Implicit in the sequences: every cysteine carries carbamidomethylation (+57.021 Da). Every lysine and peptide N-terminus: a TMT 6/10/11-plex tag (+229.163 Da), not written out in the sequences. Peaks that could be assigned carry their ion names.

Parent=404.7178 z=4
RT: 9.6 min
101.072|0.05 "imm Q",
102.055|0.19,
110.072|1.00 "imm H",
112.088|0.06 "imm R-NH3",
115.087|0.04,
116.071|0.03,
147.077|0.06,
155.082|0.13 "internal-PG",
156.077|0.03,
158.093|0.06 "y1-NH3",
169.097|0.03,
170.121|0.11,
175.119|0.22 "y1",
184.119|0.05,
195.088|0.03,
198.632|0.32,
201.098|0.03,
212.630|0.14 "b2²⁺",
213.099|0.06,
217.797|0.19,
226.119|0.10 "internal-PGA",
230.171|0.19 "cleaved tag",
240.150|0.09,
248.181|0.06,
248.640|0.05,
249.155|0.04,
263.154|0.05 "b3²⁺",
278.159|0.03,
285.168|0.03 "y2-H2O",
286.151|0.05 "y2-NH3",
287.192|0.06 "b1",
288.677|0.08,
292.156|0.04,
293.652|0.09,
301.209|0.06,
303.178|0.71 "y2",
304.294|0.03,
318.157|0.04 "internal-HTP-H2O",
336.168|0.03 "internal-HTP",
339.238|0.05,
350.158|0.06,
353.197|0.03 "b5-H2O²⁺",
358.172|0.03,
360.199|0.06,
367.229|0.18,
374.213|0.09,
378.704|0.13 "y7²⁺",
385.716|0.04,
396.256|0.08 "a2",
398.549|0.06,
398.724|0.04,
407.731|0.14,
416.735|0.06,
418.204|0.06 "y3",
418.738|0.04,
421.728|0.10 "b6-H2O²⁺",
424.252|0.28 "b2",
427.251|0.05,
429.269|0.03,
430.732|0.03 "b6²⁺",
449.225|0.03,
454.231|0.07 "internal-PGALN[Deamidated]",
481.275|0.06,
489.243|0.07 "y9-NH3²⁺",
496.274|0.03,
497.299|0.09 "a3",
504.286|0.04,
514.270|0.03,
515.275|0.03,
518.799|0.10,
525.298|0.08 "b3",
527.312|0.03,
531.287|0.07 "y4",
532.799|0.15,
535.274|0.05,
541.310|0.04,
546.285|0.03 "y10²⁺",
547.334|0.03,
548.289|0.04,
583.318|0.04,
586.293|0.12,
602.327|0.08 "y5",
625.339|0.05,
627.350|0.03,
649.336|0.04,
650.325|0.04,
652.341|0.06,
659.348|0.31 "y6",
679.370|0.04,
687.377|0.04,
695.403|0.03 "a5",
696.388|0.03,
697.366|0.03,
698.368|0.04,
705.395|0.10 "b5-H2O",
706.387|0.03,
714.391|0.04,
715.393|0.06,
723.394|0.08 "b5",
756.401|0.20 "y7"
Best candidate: GHTPTHPGALN[Deamidated]QR
Reliability: 0.99
Alternative assignments: -
Modified residues: deamidation on N11
Formula: C66[13C]4H111N22[15N]O21
Monoisotopic mass: 1614.8429 Da
Precursor error: -0.5 ppm
Cleavages seen: 11 of 12
Protein's organism: Rattus norvegicus
Measured neutral mass: 1614.842 Da
Order taken from the database: P4-T5

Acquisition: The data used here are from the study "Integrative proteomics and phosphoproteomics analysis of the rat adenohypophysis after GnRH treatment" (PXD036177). The sample was sourced from Rattus norvegicus. Conditions of this sample: material: adenohypophysis; multiplexed conditions: negative control and GnRH (gonadorelin) treated. Proteolysis was carried out with trypsin. The peptide ions were fragmented by HCD; the mass spectrometer was Q Exactive HF.